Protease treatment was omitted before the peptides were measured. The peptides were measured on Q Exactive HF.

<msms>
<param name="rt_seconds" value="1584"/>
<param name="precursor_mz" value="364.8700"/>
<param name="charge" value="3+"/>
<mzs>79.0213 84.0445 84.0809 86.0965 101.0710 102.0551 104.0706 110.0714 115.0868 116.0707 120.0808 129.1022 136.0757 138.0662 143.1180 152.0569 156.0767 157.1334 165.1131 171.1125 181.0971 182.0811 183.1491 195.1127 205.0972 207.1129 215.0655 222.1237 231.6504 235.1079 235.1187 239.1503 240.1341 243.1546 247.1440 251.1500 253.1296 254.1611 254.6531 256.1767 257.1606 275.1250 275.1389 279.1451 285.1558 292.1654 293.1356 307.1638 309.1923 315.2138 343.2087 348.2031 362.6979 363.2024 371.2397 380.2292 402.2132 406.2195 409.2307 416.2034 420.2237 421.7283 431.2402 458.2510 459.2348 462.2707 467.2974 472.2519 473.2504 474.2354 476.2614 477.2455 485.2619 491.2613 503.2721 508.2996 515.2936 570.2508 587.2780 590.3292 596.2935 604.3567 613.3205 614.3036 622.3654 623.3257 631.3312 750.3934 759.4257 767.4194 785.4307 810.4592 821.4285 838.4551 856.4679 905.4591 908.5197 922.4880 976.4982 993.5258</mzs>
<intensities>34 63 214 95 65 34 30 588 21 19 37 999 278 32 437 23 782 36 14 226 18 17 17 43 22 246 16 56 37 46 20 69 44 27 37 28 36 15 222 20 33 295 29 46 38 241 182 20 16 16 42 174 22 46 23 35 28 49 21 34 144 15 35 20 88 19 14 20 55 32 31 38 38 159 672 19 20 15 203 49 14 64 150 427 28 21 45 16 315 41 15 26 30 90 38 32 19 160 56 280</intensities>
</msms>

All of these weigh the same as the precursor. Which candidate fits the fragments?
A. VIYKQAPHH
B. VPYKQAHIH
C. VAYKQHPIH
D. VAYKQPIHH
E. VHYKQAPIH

D, VAYKQPIHH. A count of matched b and y ions gives 3 for A, 3 for B, 9 for C, 11 for D and 3 for E.

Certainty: 99%
Marked peaks:
84.0445  Imm-Q-NH3
84.0809  Imm-K-NH3
86.0965  Imm-L/I
101.0710  Imm-Q
110.0714  Imm-H
136.0757  Imm-Y
138.0662  y1-H2O
143.1180  a2
156.0767  y1
171.1125  b2
207.1129  AY-CO internal
235.1079  AY internal
251.1500  IH internal
257.1606  KQ internal
275.1250  y2-H2O
292.1654  YK internal
293.1356  y2
348.2031  PIH internal
363.2024  AYK internal
406.2195  y3
420.2237  YKQ internal
462.2707  b4
467.2974  KQPI internal
476.2614  QPIH internal
485.2619  y4-H2O
491.2613  AYKQ internal
503.2721  y4
590.3292  b5
614.3036  y5-NH3
631.3312  y5
759.4257  y6
905.4591  y7-NH3
922.4880  y7
976.4982  y8-NH3
993.5258  y8
Further peaks fit a co-eluting peptide: RSVEDVRPH (3+), giving y2 253.1296, b3 343.2087, y3 409.2307, b4 472.2519, y4 508.2996, b5 587.2780, y5 623.3257